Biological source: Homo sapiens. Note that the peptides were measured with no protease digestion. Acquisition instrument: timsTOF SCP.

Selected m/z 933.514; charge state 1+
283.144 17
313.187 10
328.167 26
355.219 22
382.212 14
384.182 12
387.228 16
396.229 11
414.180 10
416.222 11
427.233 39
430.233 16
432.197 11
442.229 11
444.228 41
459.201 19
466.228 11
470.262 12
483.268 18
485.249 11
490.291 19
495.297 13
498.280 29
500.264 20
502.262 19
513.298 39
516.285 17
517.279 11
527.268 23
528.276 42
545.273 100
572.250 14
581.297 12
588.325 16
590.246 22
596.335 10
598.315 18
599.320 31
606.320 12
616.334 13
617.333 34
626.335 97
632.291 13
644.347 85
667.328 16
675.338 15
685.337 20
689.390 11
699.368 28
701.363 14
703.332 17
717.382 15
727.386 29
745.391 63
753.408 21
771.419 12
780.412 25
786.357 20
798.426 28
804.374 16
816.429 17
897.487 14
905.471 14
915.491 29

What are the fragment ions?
[(490.291, "y5"), (689.390, "y7"), (444.228, "b4"), (545.273, "b5"), (644.347, "b6"), (745.391, "b7"), (816.429, "b8"), (527.268, "b5-H2O"), (626.335, "b6-H2O"), (727.386, "b7-H2O"), (798.426, "b8-H2O"), (517.279, "a5"), (915.491, "precursor-H2O"), (313.187, "int IAQ"), (430.233, "int QTVT")]

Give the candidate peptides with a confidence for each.
#1 MIAQTVTAV (very high)

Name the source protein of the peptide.
ADP/ATP translocase 2 (SLC25A5, P05141), residues 215 to 223 (not unique: other genes encoding it, 1).

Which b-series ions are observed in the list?
b4, b5, b6, b7 and b8.